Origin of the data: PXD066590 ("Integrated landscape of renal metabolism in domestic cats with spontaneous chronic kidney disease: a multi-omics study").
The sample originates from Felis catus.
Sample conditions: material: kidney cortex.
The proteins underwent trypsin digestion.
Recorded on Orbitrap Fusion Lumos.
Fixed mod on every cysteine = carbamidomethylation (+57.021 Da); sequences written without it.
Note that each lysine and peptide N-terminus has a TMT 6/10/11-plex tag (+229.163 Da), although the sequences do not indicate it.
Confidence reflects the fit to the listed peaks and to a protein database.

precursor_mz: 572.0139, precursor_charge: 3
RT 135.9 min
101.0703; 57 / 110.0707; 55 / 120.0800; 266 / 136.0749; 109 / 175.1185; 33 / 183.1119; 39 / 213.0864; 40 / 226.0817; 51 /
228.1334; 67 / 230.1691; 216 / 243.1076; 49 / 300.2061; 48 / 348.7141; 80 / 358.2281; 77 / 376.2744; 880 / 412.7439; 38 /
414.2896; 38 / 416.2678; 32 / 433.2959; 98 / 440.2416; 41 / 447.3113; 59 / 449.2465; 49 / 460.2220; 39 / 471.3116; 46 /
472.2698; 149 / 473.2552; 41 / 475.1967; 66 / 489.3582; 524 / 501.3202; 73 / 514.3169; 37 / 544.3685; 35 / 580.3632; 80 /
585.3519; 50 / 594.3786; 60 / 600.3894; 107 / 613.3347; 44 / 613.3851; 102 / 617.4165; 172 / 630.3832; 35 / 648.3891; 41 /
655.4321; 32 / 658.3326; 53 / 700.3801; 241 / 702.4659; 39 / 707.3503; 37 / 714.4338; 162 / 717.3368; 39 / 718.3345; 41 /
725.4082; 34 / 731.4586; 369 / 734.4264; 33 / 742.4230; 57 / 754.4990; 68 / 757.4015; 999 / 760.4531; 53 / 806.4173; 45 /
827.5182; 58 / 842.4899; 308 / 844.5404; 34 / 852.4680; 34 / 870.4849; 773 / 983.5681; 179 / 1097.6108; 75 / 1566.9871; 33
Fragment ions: y1 +K (376.2744); y2 +L (489.3582); y3 +Q (617.4165); y4 +N (731.4586); y5 +L (844.5404); b1 +Q (358.2281); b2 +N (472.2698); b3 +L (585.3519); b4 +D (700.3801); b5 +G (757.4015); b6 +L (870.4849); b7 +L (983.5681); b8 +N (1097.6108); y3-NH3 (600.3894); y4-NH3 (714.4338); y5-NH3 (827.5182); b6-H2O (852.4680); a6 (842.4899); int. NL (228.1334); int. NQ (243.1076); immonium Q (101.0703); cleaved tag (230.1691)
Peptide candidates:
* QNLDGLLNQLK - 0.99
Mods: only the fixed ones | Theoretical neutral mass: 1713.0191 Da | Precursor error: +0.5 ppm | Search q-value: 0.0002 | Source protein: AAA+ ATPase domain-containing protein (DYNC1H1, A0ABI7XU61) | Taxon: Felis catus